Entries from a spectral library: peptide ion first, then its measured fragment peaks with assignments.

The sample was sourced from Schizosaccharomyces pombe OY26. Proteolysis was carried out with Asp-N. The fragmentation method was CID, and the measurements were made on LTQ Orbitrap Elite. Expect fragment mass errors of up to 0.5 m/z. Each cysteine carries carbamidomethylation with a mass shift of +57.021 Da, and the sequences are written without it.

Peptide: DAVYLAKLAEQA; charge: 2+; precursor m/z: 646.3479
200.0 7 y2-H2O+
201.0 6
218.1 8 y2+
240.0 21
241.2 7
258.1 6 a3+
286.1 23 b3+
322.3 6
329.1 22 y3-H2O+
330.1 6
347.2 23 y3+
418.2 7 y4+
442.2 9
447.4 6
449.2 13 b4+
463.2 6
506.2 7
509.1 6
531.3 16 y5+
534.3 8 a5+
538.1 13
544.2 11 b5-H2O+
545.1 6
546.3 5
553.2 6 y10++
562.3 32 b5+
570.3 10
587.8 6
592.9 8
601.9 49 b11++
605.3 6 a6+
611.7 5
615.3 10 b6-H2O+
659.3 32 y6+
660.3 7 y6+ iso1
679.7 10
708.8 7
713.5 8
715.5 9
730.3 59 y7+
731.4 11 y7+ iso1
736.2 6
741.5 6
745.1 6
751.4 8
752.4 8
754.5 6
756.5 22
759.7 5
761.3 10 b7+
772.7 6
788.6 9
843.4 32 y8+
844.5 6 y8+ iso1
874.5 17 b8+
875.6 6 b8+ iso1
917.5 18
945.5 100 b9+
946.5 32 b9+ iso1
989.6 6 y9-NH3+
1006.5 33 y9+
1007.5 7 y9+ iso1
1074.5 32 b10+
1075.5 12 b10+ iso1
Posterior probability: 99%

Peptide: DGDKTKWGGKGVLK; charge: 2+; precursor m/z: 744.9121
260.1 4
283.1 4
398.1 7 b4-H2O+
399.2 4
416.2 16 b4+ or y4+
455.2 5
481.1 10
499.2 4 b5-H2O+
512.2 9
517.2 15 b5+
519.4 4
526.4 4 y5-H2O+
528.4 9 y10-H2O++ or b10-H2O++
537.3 8 y10++ or b10++
557.2 4
557.8 4
583.7 4
585.2 7
592.6 14 y11-H2O++
601.5 53 y6+ or y11++
605.5 4
606.3 4
614.4 15
615.3 9
623.5 7
630.4 5
640.4 4 y7-H2O+
641.4 4
645.3 7 b6+
654.0 4
658.4 36 y7+
659.4 9 y7+ iso1
662.8 11
663.7 6
670.1 5
672.0 41 b13++
678.5 27 y13-H2O++
681.0 27
687.6 100 y13++
698.3 10
699.3 5
700.4 5
705.4 4
713.3 4
714.2 5
715.1 7
717.6 4
813.4 9 b7-H2O+
814.4 6
826.5 9 y8-H2O+
827.6 4
831.4 7 b7+
844.4 53 y8+
845.5 21 y8+ iso1
927.5 6 b9-H2O+
972.6 22 y9+
973.6 9 y9+ iso1
1055.5 10 b10-H2O+
1056.7 6
1073.6 34 y10+
1074.6 13 y10+ iso1
1229.6 9 b12+
1230.6 4 b12+ iso1
1342.8 4 b13+
Posterior probability: 99%

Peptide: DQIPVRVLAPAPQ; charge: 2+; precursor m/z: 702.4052
244.0 52 b2+ or y2+
412.4 49 y4+
483.2 42 y5+
524.2 25
536.5 20
624.5 33
631.3 25
641.7 24
644.2 23
645.2 20
648.8 26
649.8 37
655.3 27
656.3 29
657.6 26
658.4 22
663.4 20
665.2 35
667.4 28
669.3 29
672.9 25
673.6 30
675.3 31
738.0 22
745.5 19
747.0 41
749.5 29
751.6 28
759.0 55
763.8 28
766.8 25
767.5 26
770.0 30
779.6 28
780.4 36
781.5 20
783.3 29
784.8 22
786.0 28
789.7 22
792.6 45
801.5 25
805.4 22
809.0 20
815.6 25
816.7 22
817.8 19
821.1 27
823.5 19
826.6 30
835.6 25
836.5 38
851.7 31
853.3 23
854.5 24
862.9 26
876.0 21
886.9 24
921.6 72 b8+
922.6 22 b8+ iso1
992.6 100 b9+
993.6 32 b9+ iso1
1047.6 47 y10+
1160.6 40 y11+ or b11+
Posterior probability: 99%

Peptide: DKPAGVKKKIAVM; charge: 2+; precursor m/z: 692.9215
226.0 8 b2-H2O+
297.4 3
325.2 6
399.2 5
412.6 6
440.3 3
441.4 3
447.2 5
448.2 4
453.3 4
483.3 4
487.6 4
497.0 60
505.9 3
511.4 7
519.2 4
523.4 3
533.4 3
540.3 6 a6+
541.5 3
547.1 3
552.2 8
561.0 34 y5+
562.3 7
563.1 4
564.2 4
569.1 13 b11++
571.5 100 y11++
572.7 3
579.3 3
581.4 3
585.2 4
604.6 5
609.7 14
611.2 3
618.5 63 b12++
626.7 16
627.8 7
629.2 14
633.0 3
635.6 81 y12++
636.7 4
640.9 4
647.4 5
649.3 4
657.3 4
658.2 10
668.5 5
817.5 9 y7+
822.5 4
824.6 11 b8+
825.5 4 b8+ iso1
893.6 7
894.6 5
895.6 5
916.8 3 y8+
952.5 3 b9+
973.6 3 y9+
974.6 3
992.6 18
993.6 12
1065.6 3 b10+
1141.7 10 y11+
1142.7 6 y11+ iso1
Posterior probability: 99%